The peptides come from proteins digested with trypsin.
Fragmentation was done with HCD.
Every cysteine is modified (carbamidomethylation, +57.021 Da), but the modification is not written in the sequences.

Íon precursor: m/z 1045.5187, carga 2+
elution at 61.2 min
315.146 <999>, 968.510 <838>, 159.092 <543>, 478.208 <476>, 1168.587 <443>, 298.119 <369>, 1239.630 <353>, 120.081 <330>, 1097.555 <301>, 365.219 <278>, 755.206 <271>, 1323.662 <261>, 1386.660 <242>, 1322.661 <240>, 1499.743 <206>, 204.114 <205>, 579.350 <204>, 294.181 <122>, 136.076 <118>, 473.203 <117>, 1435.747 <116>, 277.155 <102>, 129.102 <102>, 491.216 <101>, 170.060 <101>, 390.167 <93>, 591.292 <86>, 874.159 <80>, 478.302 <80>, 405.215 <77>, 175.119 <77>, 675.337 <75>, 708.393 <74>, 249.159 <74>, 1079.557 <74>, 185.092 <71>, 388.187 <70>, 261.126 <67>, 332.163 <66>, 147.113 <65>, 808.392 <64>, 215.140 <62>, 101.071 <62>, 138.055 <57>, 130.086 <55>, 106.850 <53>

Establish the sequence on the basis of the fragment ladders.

The precursor ion (m/z 1045.5187, charge 2+) has a neutral mass of 2089.023 Da.

y ions in order from the C-terminus, measured from water plus a proton (19.018):
y1 147.113: +128.095 = K
y2 294.181: +147.068 = F
y3 365.219: +71.038 = A
y4 478.302: +113.083 = L/I
y5 579.350: +101.048 = T
y6 708.393: +129.043 = E
y8 968.510: +260.117 = a gap (could be L/I + M(+15.99), or P + Y, in either order)
y9 1097.555: +129.045 = E
y10 1168.587: +71.032 = A
y11 1239.630: +71.043 = A
y12 1386.660: +147.030 = M(+15.99)
y13 1499.743: +113.083 = L/I
Delta (MH+ - last y): 590.29 = an unread stretch

b ladder as read from the N-terminus, with a proton (1.007) as the base:
b2 315.146: +314.139 = a gap (could be Q + W, in either order)
b3 478.208: +163.062 = Y
b4 591.292: +113.084 = L/I

Putting the steps together: {314.139}YLLM(+15.99)AAE{260.117}ETLAFK. This is not a full sequence. L = Leu or Ile.

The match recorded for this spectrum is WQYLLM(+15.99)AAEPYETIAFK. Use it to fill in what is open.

WQ accounts for the 314.139 gap (calc. 314.138).
PY accounts for the 260.117 gap (calc. 260.116).
Its calculated mass is 2089.023 Da, and the precursor gives 2089.023.

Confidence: 99%
Interpreted peaks: 101.071 immonium Q, 120.081 immonium F, 129.102 y1-H2O, 130.086 y1-NH3, 136.076 immonium Y, 147.113 y1, 159.092 immonium W, 215.140 int TI, 261.126 int LM(+15.99), 277.155 y2-NH3, 294.181 y2, 298.119 b2-NH3, 315.146 b2, 332.163 int LM(+15.99)A, 365.219 y3, 390.167 int EPY, 405.215 int QYL, 478.208 b3, 478.302 y4, 491.216 int PYET, 579.350 y5, 591.292 b4, 675.337 int PYETIA, 708.393 y6, 968.510 y8, 1097.555 y9, 1168.587 y10, 1239.630 y11, 1322.661 y12-CH4SO, 1323.662 y12-CH4SO M+1, 1386.660 y12, 1435.747 y13-CH4SO, 1499.743 y13